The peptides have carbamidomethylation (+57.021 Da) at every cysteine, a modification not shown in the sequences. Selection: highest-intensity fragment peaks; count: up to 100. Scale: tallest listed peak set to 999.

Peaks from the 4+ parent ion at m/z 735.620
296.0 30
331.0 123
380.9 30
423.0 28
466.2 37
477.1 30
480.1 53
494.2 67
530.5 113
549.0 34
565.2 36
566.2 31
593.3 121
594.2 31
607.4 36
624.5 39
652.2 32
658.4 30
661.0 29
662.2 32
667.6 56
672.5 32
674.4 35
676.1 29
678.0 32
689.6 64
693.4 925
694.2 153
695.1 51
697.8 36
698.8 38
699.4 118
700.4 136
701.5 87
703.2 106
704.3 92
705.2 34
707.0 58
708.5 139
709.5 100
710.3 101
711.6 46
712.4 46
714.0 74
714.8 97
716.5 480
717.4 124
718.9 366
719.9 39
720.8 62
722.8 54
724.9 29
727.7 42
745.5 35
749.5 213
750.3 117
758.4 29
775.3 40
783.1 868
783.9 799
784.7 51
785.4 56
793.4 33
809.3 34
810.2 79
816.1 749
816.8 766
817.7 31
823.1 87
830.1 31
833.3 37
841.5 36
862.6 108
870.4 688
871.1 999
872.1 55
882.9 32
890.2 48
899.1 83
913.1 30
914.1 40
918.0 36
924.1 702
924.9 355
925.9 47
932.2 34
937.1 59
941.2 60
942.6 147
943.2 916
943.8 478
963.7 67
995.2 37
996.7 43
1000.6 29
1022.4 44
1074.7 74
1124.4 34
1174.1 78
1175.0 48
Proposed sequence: IGCYVTVFQNISNLRDVFYREMSK (prob. 0.95)
Chemical formula: C131H203N35O38S2 | Calculated mass: 2938.4470 Da | Share of listed intensity explained: 28% | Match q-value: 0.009
Marked peaks: 783.1 y19^3, 816.1 y20^3 or b20^3, 924.1 y22^3, 870.4 y21^3 or y14-H2O^2, 716.5 y17^3, 331.0 b3, 593.3 b5, 530.5 y8^2, 823.1 y13^2, 793.4 b7, 594.2 b5 13C

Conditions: Digestion protease: trypsin. Note that fragmentation was by CID. Fragment masses are of low resolution, good to about 0.5 m/z.